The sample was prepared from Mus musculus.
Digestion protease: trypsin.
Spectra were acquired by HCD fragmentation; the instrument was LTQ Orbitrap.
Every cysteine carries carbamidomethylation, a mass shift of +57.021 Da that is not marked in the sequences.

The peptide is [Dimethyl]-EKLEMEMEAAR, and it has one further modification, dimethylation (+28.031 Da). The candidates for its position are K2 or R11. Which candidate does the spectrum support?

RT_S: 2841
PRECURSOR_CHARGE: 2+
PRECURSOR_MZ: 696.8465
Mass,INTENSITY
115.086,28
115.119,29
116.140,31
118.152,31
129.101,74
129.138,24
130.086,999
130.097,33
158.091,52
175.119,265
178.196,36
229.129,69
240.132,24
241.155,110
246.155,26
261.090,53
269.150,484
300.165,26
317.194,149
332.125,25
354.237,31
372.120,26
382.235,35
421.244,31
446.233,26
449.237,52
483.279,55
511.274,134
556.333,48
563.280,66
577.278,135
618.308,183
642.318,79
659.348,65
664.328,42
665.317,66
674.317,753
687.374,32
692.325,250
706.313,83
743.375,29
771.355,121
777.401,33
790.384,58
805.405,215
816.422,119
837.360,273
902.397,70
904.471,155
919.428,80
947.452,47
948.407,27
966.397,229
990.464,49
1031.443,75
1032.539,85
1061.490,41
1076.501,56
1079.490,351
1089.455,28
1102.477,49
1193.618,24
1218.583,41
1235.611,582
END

The site that agrees with y1 at 175.119, y7 at 837.360 and y9 at 1079.490 is K2 and not R11. Answer: K2 ([Dimethyl]-EK[Dimethyl]LEMEMEAAR).

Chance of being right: 90%
Explained peaks:
* 130.086 = a1
* 158.091 = y1-NH3
* 175.119 = y1
* 229.129 = y2-NH3
* 246.155 = y2
* 261.090 = int(EM)
* 300.165 = y3-NH3
* 317.194 = y3
* 332.125 = int(MEA)
* 446.233 = y4
* 556.333 = b4
* 577.278 = y5
* 618.308 = y10++
* 687.374 = b5
* 706.313 = y6
* 816.422 = b6
* 837.360 = y7
* 947.452 = b7
* 948.407 = y8-H2O
* 966.397 = y8
* 1061.490 = y9-H2O
* 1076.501 = b8
* 1079.490 = y9
* 1218.583 = b10
* 1235.611 = y10